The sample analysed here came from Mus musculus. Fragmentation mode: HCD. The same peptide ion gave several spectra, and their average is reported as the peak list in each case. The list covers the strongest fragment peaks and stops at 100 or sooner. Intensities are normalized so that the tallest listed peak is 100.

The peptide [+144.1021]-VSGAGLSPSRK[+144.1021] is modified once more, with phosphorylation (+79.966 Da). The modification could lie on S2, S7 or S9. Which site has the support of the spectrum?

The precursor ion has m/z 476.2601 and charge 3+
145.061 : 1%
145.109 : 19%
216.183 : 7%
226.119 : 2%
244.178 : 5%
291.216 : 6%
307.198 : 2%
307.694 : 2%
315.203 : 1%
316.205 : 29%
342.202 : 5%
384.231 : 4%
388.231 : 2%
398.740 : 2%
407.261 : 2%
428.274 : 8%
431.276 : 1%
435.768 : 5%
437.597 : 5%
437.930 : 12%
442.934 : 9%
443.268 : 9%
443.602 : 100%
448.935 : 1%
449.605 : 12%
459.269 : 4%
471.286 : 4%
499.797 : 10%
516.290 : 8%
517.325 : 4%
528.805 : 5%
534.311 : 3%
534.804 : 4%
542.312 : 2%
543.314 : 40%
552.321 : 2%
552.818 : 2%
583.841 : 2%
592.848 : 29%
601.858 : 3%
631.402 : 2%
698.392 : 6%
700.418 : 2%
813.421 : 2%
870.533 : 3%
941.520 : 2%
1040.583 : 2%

Localized to S7: [+144.1021]-VSGAGLS[+79.9663]PSRK[+144.1021]. y(4)++ at 316.205 and y(4) at 631.402 can be explained by S7 but not by S9. Supporting ion data: b(3) at 388.231, b(4) at 459.269 and b(5) at 516.290. Fit: S7, not S2.

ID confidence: almost certain
Explained peaks: y(1) +K[+144.1021] (291.216) | y(4) +PSR (631.402) | y(4)++ (316.205) | b(1) +[+144.1021]-V (244.178) | b(3) +SG (388.231) | b(4) +A (459.269) | b(5) +G (516.290) | y(3)-NH3 (517.325) | y(4)-H2O++ (307.198) | y(4)-NH3++ (307.694) | y(5)-H3PO4 (700.418) | y(6)-H3PO4++ (407.261) | y(7)-H3PO4 (870.533) | y(7)-H3PO4++ (435.768) | y(8)-H3PO4++ (471.286) | y(9)-H3PO4++ (499.797) | y(10)-H3PO4++ (543.314) | b(7)-H3PO4 (698.392) | a(1) (216.183) | a(4) (431.276) | prec-H3PO4+++ (443.602) | SG internal (145.061) | intact tag (145.109)